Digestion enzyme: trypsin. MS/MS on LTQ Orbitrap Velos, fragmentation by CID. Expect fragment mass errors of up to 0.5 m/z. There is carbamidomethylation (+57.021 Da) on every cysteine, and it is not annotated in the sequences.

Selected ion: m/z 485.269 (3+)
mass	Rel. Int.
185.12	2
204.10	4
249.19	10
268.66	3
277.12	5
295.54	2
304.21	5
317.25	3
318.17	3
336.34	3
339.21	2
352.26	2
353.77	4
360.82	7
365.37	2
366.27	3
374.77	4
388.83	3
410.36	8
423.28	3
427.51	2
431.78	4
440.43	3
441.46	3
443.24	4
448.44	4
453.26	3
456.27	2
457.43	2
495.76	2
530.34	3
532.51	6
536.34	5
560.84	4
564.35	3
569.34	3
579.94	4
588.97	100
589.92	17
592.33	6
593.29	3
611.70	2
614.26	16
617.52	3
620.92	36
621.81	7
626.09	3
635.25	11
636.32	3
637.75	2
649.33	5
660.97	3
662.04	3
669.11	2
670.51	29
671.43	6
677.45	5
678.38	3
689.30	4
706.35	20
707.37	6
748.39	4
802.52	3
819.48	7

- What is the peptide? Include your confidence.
  VQHQAALNQFLGK
Assignment confidence: near certain

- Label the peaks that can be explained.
  204.10 [y2], 317.25 [y3], 564.35 [b5], 592.33 [y5], 593.29 [y5 13C], 614.26 [y11^2+], 635.25 [b6], 636.32 [b6 13C], 706.35 [y6], 707.37 [y6 13C], 748.39 [b7], 819.48 [y7]

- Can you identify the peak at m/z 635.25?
  That's b6 at m/z 635.25, in other words the first 6 residues (VQHQAA), charge 1+.

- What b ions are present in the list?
  b5, b6 and b7.

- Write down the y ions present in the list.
  y2, y3, y5, y6, y7 and y11.

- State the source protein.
  tRNA modification GTPase MnmE (mnmE, Q601N0, Mesomycoplasma hyopneumoniae), residues 138 to 150.